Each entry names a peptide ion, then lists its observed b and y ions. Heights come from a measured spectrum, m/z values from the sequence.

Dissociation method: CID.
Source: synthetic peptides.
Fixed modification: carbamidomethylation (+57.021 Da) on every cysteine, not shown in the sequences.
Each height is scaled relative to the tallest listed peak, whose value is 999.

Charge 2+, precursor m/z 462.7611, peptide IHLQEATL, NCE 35
132.10 <40> = y(1)
233.15 <400> = y(2)
251.15 <60> = b(2)
304.19 <70> = y(3)
346.69 <30> = b(6)^2
364.23 <70> = b(3)
397.21 <879> = b(7)^2
406.22 <20> = y(7)^2
433.23 <130> = y(4)
492.29 <160> = b(4)
561.29 <50> = y(5)
621.34 <160> = b(5)
674.37 <60> = y(6)
692.37 <669> = b(6)
793.42 <999> = b(7)
811.43 <10> = y(7)

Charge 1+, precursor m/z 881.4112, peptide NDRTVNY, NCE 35
296.12 <10> = y(2)
386.18 <80> = b(3)
487.23 <50> = b(4)
586.29 <50> = b(5)
652.34 <999> = y(5)
700.34 <280> = b(6)
767.37 <50> = y(6)

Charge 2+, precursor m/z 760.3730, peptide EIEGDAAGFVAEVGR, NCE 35
232.14 <70> = y(2)
243.13 <10> = b(2)
331.21 <130> = y(3)
372.18 <20> = b(3)
460.25 <250> = y(4)
531.29 <509> = y(5)
544.22 <40> = b(5)
574.79 <20> = y(12)^2
615.26 <100> = b(6)
630.36 <539> = y(6)
639.31 <290> = y(13)^2
686.30 <250> = b(7)
695.85 <20> = y(14)^2
743.32 <70> = b(8)
777.43 <250> = y(7)
834.45 <999> = y(8)
890.39 <150> = b(9)
905.48 <529> = y(9)
976.52 <250> = y(10)
989.46 <180> = b(10)
1060.49 <130> = b(11)
1091.55 <70> = y(11)
1148.57 <190> = y(12)
1189.54 <80> = b(12)
1277.61 <100> = y(13)
1288.61 <140> = b(13)
1345.63 <40> = b(14)

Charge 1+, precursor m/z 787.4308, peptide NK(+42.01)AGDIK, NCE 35
260.20 <130> = y(2)
285.16 <559> = b(2)
356.19 <150> = b(3)
375.22 <240> = y(3)
413.21 <80> = b(4)
432.25 <270> = y(4)
503.28 <739> = y(5)
528.24 <999> = b(5)
641.33 <629> = b(6)
673.39 <320> = y(6)

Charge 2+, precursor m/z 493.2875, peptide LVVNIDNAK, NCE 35
213.16 <300> = b(2)
218.15 <20> = y(2)
312.23 <70> = b(3)
332.19 <30> = y(3)
387.21 <110> = y(7)^2
426.27 <40> = b(4)
436.75 <10> = y(8)^2
447.22 <140> = y(4)
539.36 <60> = b(5)
560.30 <80> = y(5)
654.38 <30> = b(6)
674.35 <290> = y(6)
773.42 <999> = y(7)
839.46 <20> = b(8)
872.48 <20> = y(8)

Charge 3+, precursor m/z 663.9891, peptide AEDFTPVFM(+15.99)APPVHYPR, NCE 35
201.09 <30> = b(2)
316.11 <60> = b(3)
433.24 <30> = y(7)^2
435.24 <50> = y(3)
463.18 <30> = b(4)
542.27 <20> = y(9)^2
564.23 <140> = b(5)
572.29 <20> = y(4)
615.81 <40> = y(10)^2
713.87 <999> = y(12)^2
764.39 <360> = y(13)^2
837.93 <200> = y(14)^2
865.47 <20> = y(7)
895.44 <849> = y(15)^2

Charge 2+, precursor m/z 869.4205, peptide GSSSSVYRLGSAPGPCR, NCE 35
335.15 <29> = y(2)
401.19 <14> = y(8)^2
406.16 <14> = b(5)
412.70 <72> = b(8)^2
432.20 <58> = y(3)
469.24 <87> = b(9)^2
489.22 <87> = y(4)
497.75 <14> = b(10)^2
505.23 <14> = b(6)
535.78 <58> = y(10)^2
541.27 <29> = b(11)^2
576.79 <14> = b(12)^2
586.28 <956> = y(5)
617.31 <145> = y(11)^2
657.31 <275> = y(6)
666.85 <72> = y(12)^2
710.36 <145> = y(13)^2
744.35 <217> = y(7)
753.88 <188> = y(14)^2
782.36 <43> = b(16)^2
797.39 <217> = y(15)^2
801.37 <652> = y(8)
824.39 <912> = b(8)
840.91 <58> = y(16)^2
914.45 <622> = y(9)
937.47 <116> = b(9)
994.50 <116> = b(10)
1070.55 <29> = y(10)
1081.53 <203> = b(11)
1152.56 <999> = b(12)
1249.62 <43> = b(13)
1306.64 <188> = b(14)
1403.69 <72> = b(15)
1563.72 <145> = b(16)

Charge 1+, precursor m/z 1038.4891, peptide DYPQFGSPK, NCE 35
331.20 <54> = y(3)
388.22 <81> = y(4)
504.21 <54> = b(4)
535.29 <378> = y(5)
651.28 <108> = b(5)
663.35 <162> = y(6)
708.30 <81> = b(6)
760.40 <999> = y(7)
795.33 <216> = b(7)
923.46 <594> = y(8)

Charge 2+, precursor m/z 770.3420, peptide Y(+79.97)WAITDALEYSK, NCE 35
234.14 <20> = y(2)
397.21 <100> = y(3)
430.12 <390> = b(2)
501.15 <659> = b(3)
526.25 <140> = y(4)
614.24 <290> = b(4)
639.33 <80> = y(5)
648.83 <20> = y(11)^2
710.37 <70> = y(6)
715.29 <80> = b(5)
825.40 <210> = y(7)
830.31 <20> = b(6)
901.35 <50> = b(7)
926.45 <999> = y(8)
1014.43 <100> = b(8)
1039.53 <440> = y(9)
1110.57 <460> = y(10)
1143.48 <100> = b(9)
1306.54 <70> = b(10)
1393.57 <20> = b(11)

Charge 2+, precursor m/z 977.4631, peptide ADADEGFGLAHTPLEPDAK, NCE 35
333.18 <10> = y(3)
373.14 <30> = b(4)
430.23 <619> = y(4)
502.18 <50> = b(5)
504.26 <10> = y(9)^2
542.74 <30> = b(11)^2
559.20 <110> = b(6)
624.83 <20> = y(12)^2
641.79 <20> = b(13)^2
672.36 <50> = y(6)
698.33 <50> = b(14)^2
706.27 <50> = b(7)
726.88 <260> = y(14)^2
762.85 <50> = b(15)^2
763.29 <50> = b(8)
769.41 <889> = y(7)
791.40 <470> = y(15)^2
811.38 <30> = b(16)^2
848.91 <60> = y(16)^2
868.89 <30> = b(17)^2
870.46 <450> = y(8)
876.37 <130> = b(9)
884.43 <999> = y(17)^2
904.41 <90> = b(18)^2
941.94 <30> = y(18)^2
947.41 <130> = b(10)
1007.52 <380> = y(9)
1078.55 <420> = y(10)
1084.47 <310> = b(11)
1185.52 <679> = b(12)
1191.64 <90> = y(11)
1248.66 <300> = y(12)
1395.65 <180> = b(14)
1452.75 <90> = y(14)
1524.70 <739> = b(15)
1581.79 <10> = y(15)
1621.75 <10> = b(16)
1736.78 <330> = b(17)
1807.81 <40> = b(18)